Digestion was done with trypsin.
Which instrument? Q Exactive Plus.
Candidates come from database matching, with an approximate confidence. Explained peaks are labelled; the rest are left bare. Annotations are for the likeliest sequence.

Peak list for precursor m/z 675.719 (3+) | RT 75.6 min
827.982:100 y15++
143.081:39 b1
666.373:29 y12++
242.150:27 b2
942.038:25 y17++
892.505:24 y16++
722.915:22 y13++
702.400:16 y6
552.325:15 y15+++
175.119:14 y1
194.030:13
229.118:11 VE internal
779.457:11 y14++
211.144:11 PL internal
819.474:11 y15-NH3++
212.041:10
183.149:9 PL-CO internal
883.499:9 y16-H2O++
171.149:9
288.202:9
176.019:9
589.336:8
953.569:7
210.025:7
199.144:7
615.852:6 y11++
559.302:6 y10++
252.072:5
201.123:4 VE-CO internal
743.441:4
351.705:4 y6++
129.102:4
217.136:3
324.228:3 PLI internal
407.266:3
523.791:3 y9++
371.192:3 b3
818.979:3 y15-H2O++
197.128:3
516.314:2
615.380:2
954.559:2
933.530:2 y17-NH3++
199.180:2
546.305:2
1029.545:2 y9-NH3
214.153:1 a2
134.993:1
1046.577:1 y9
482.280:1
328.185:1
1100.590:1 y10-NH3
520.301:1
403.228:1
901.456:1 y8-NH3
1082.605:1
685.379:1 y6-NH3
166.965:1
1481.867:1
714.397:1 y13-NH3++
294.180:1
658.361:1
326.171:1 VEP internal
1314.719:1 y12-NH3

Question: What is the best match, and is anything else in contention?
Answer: {"(+43.01)-VVEPLITLAKTDSVANRR": "good"}